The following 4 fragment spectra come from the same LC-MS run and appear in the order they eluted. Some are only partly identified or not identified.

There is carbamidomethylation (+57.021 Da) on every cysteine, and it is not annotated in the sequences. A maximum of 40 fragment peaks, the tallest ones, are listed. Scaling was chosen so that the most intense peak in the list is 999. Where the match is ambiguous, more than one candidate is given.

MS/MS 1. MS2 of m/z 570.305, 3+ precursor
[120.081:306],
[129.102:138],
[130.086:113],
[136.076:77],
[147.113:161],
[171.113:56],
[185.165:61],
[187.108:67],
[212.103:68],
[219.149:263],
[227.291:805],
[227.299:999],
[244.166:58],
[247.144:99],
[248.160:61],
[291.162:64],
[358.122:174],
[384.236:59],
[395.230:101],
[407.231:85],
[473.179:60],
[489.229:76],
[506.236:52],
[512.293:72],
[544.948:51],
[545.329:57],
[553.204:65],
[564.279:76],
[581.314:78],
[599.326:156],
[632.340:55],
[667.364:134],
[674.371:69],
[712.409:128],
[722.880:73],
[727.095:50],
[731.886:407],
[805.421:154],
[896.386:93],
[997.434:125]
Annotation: 147.11: y1 | 248.16: y2 | 395.23: y3 | 667.36: y12++ | 731.89: y13++ | 805.42: y14++ | 247.14: b2 | 129.10: y1-H2O | 130.09: y1-NH3 | 722.88: y13-H2O++ | 219.15: a2 | 120.08: imm. F
Proposed peptides: {"VFEGNRPTNSIVFTK": "probable"}
PTMs: none
Elemental formula: C77H121N21O23
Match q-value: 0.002
Organism: Homo sapiens
Residues the ladder does not order: G4-V12

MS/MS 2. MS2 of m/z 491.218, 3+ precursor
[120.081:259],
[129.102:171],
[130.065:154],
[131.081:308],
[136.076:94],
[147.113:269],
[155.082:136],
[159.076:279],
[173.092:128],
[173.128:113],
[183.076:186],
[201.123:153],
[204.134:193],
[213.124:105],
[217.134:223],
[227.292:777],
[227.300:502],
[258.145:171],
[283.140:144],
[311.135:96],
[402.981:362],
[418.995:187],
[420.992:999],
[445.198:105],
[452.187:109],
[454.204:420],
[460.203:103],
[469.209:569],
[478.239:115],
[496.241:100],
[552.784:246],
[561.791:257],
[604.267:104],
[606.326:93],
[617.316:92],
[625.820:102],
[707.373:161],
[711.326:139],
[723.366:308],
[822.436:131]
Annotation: -
Proposed peptides: unidentified

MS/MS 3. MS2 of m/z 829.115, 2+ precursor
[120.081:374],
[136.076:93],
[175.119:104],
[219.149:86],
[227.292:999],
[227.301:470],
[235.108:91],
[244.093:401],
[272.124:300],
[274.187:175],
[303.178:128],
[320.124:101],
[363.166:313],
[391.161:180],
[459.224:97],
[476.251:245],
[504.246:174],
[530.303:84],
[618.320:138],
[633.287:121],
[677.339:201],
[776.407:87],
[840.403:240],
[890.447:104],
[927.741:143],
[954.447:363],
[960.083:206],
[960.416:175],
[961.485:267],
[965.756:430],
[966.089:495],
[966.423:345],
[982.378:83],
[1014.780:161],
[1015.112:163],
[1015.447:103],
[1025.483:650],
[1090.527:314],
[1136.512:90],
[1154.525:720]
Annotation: -
Proposed peptides: not identified
Several fragments fit a peptide of similar m/z: AGDFLEANYM[Oxidation]NLQR, charge 2, m/z 829.38; its peaks: 175.12: y1 | 244.09: b3 | 303.18: y2 | 391.16: b4 | 504.25: b5 | 530.30: y4 | 633.29: b6 | 677.34: y5 | 840.40: y6 | 954.45: y7 | 1025.48: y8 | 1154.53: y9

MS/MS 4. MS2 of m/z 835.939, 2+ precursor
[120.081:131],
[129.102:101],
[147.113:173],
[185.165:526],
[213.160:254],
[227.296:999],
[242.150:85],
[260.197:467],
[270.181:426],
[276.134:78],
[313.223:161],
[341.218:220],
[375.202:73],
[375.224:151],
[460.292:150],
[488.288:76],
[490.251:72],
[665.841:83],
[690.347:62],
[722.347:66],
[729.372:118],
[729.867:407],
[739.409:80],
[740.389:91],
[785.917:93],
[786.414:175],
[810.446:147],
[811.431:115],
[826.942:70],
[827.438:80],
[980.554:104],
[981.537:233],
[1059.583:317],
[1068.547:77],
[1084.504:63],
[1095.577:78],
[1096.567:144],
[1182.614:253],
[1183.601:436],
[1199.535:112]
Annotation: -
Proposed peptides: unassigned

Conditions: Sample: Homo sapiens. Protein cleavage by trypsin. The fragmentation method was HCD, and the measurements were made on Orbitrap Exploris 480.